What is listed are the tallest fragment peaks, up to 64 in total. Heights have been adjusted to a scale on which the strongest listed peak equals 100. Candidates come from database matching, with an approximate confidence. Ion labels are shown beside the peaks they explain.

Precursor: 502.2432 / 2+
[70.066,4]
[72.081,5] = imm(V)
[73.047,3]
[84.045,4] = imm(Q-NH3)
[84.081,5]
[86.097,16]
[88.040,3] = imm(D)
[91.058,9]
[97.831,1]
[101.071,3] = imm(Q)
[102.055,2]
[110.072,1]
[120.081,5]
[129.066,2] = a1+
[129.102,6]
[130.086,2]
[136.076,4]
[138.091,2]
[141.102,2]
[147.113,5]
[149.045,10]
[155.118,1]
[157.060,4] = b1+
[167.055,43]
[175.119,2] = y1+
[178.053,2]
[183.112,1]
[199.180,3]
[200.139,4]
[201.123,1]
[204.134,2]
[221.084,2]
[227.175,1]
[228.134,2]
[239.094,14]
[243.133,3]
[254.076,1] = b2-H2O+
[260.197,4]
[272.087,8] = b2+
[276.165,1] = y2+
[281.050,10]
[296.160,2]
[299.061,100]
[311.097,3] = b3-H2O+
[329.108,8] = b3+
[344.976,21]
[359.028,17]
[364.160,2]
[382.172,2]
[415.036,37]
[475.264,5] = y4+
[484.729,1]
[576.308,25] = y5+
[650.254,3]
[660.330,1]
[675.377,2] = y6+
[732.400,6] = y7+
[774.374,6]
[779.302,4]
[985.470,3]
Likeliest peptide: [Formyl]-QDGVTAQTR (confidence 0.85) or other (confidence 0.15)
Elemental formula: C39H66N14O17; Mass error: -1.2 ppm; Backbone bonds with an ion: 7 of 8; Taxon: Flavobacterium johnsoniae; Precursor neutral mass: 1002.472 Da

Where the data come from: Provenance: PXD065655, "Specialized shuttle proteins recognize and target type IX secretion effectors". Origin (species): Flavobacterium johnsoniae. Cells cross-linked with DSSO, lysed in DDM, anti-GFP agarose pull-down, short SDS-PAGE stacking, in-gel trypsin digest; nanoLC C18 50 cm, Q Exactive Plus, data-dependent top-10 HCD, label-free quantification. Recorded for this sample: strain: CJ1827 (streptomycin-resistant derivative of ATCC 17061); material: cell lysate; medium: Casitone Yeast Extract (CYE); extract: anti-GFP co-immunoprecipitation after DSSO cross-linking. The digesting enzyme was trypsin. Instrument: Q Exactive Plus. Where isotope peaks gave a fragment's charge, it was converted to its singly charged m/z.